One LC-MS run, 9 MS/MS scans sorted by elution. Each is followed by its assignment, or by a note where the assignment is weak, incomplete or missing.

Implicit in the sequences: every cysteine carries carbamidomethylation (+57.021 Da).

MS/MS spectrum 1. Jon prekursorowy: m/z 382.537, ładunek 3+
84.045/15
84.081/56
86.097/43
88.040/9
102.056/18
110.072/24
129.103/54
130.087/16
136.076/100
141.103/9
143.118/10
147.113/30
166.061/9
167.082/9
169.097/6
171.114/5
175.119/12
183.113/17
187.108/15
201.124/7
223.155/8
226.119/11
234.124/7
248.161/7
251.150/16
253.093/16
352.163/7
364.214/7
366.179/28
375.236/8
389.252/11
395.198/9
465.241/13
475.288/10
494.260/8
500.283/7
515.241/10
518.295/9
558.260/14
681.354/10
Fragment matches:
mz,ion
147.113,y1
389.252,y3
518.295,y4
681.354,y5
251.150,b2
366.179,b3
465.241,b4
129.103,y1-H2O
130.087,y1-NH3
500.283,y4-H2O
223.155,a2
253.093,internal-HD
352.163,internal-HDV
84.045,immonium E-H2O
84.081,immonium K-NH3
86.097,immonium L/I
88.040,immonium D
102.056,immonium E
110.072,immonium H
136.076,immonium Y
Sequences that fit:
* LHDVYENKK (prob. 99%)

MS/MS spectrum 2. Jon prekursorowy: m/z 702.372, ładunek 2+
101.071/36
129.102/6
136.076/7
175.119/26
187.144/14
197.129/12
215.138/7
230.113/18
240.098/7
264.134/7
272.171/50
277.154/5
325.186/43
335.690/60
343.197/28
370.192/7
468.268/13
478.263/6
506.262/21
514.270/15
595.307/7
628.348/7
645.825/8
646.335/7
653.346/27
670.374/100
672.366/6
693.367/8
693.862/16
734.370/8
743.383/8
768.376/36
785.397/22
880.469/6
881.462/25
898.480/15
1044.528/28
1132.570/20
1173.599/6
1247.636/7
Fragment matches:
mz,ion
175.119,y1
272.171,y2
670.374,y6
335.690,y6(2+)
785.397,y7
898.480,y8
595.307,y10(2+)
645.825,y11(2+)
215.138,b2
343.197,b3
506.262,b4
734.370,b6
1132.570,b10
468.268,y4-NH3
653.346,y6-NH3
768.376,y7-NH3
880.469,y8-H2O
881.462,y8-NH3
1044.528,y9-NH3
197.129,b2-H2O
325.186,b3-H2O
187.144,a2
478.263,a4
693.367,p-H2O(2+)
693.862,p-NH3(2+)
230.113,internal-TQ
277.154,internal-YI
101.071,immonium Q
136.076,immonium Y
Sequences that fit:
* LTQYIDGQGRPR (prob. 99%)

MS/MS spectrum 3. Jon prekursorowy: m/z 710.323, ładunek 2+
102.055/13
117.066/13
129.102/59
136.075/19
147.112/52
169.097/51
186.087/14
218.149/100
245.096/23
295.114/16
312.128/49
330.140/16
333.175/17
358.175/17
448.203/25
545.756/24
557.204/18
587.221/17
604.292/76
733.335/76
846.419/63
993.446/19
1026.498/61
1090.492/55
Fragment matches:
mz,ion
147.112,y1
218.149,y2
333.175,y3
448.203,y4
604.292,y6
733.335,y7
846.419,y8
993.446,y9
1090.492,y10
545.756,y10(2+)
186.087,b2
330.140,b4
129.102,y1-H2O
312.128,b4-H2O
557.204,b6-NH3
245.096,internal-PM(+15.99)
102.055,immonium E
Sequences that fit:
* QGGSPM(+15.99)IEGVDDAK (prob. 99%)

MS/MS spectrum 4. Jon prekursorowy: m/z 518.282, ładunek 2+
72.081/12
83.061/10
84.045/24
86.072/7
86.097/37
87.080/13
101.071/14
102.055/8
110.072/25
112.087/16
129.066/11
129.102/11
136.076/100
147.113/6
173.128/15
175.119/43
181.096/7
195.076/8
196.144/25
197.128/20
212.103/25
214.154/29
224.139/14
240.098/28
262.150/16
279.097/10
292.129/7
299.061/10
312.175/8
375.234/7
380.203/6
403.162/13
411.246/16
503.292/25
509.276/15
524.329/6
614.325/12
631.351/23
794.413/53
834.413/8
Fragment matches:
mz,ion
175.119,y1
262.150,y2
375.234,y3
503.292,y4
631.351,y5
794.413,y6
614.325,y5-NH3
224.139,b2-H2O
101.071,a1
214.154,a2
509.276,p-H2O(2+)
292.129,internal-YQ
84.045,immonium Q-NH3
86.097,immonium L/I
112.087,immonium R-NH3
136.076,immonium Y
Sequences that fit:
* QIYQQLSR (prob. 99%)

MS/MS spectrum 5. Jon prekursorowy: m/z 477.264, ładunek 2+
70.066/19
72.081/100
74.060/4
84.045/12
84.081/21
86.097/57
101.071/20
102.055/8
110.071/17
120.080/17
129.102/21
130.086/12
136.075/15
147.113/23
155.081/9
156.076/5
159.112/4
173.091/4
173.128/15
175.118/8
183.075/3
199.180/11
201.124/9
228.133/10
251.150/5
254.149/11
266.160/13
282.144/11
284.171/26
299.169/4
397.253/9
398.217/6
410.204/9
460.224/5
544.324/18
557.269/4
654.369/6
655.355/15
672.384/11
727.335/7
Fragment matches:
mz,ion
147.113,y1
284.171,y2
397.253,y3
544.324,y4
672.384,y5
183.075,b2
282.144,b3
410.204,b4
557.269,b5
129.102,y1-H2O
130.086,y1-NH3
266.160,y2-H2O
655.355,y5-NH3
84.045,a1
155.081,a2
254.149,a3
228.133,internal-VQ
251.150,internal-IH
299.169,internal-AVQ
398.217,internal-FIH
72.081,immonium V
84.081,immonium K-NH3
86.097,immonium L/I
101.071,immonium Q
110.071,immonium H
120.080,immonium F
Sequences that fit:
* (-17.03)-QAVQFIHK (prob. 99%)

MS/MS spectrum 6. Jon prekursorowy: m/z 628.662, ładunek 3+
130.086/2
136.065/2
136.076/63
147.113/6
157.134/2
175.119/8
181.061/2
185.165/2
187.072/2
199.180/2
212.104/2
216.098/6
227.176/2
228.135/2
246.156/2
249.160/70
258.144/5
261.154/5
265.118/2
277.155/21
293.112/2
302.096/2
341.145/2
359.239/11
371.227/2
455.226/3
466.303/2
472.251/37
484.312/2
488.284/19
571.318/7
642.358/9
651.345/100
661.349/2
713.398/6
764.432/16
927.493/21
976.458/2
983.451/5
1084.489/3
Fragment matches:
mz,ion
147.113,y1
261.154,y2
472.251,y4
571.318,y5
642.358,y6
713.398,y7
258.144,b2
371.227,b3
484.312,b4
130.086,y1-NH3
455.226,y4-NH3
466.303,b4-H2O
Sequences that fit:
* EKLIASVADDEAAVPNNK (prob. 99%)

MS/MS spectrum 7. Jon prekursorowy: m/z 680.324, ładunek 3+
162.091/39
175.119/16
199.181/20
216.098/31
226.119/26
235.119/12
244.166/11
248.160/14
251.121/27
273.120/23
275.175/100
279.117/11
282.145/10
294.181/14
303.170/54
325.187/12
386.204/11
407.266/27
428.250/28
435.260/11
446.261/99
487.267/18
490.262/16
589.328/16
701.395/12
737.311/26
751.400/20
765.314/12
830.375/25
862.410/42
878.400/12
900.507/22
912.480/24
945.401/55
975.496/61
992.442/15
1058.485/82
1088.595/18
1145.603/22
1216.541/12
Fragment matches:
mz,ion
175.119,y1
765.314,y6
878.400,y7
992.442,y8
1216.541,y10
737.311,y12(2+)
435.260,b4-H2O
Sequences that fit:
* EPIILPCSHNLCQACAR (prob. 90%)

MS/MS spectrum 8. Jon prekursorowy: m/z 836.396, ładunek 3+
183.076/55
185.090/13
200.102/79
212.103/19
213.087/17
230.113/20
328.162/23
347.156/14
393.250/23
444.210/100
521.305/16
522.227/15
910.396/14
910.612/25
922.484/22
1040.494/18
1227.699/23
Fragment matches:
mz,ion
393.250,y3
521.305,y4
922.484,y7
200.102,b2
328.162,b3
183.076,b2-NH3
212.103,internal-QT-H2O
230.113,internal-QT
Sequences that fit:
* AQQTPTEDDNEDLKCQLQFVK (prob. 90%)

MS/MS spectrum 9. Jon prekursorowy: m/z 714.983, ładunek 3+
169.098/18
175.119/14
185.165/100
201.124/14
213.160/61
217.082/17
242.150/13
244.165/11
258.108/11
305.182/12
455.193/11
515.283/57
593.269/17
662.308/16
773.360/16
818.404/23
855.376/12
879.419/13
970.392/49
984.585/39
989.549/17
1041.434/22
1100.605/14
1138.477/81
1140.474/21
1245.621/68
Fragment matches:
mz,ion
305.182,y3
593.269,y5
855.376,y7
970.392,y8
1041.434,y9
1138.477,y10
242.150,b2
773.360,b7
Sequences that fit:
* LQM(+15.99)PVMGMTPADDFCQGTK (prob. 45%)
* LQMPVM(+15.99)GMTPADDFCQGTK (prob. 30%)
* LQMPVMGM(+15.99)TPADDFCQGTK (prob. 15%)

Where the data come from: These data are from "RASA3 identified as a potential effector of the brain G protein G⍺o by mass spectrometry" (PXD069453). Sampled organism(s): Mus musculus. Experimental condition: material: whole brain lysate immunoprecipitate; treatment: control IgG IP; extract: gel plug in-gel tryptic digest. Cleavage enzyme: trypsin. The instrument used was Q Exactive Plus.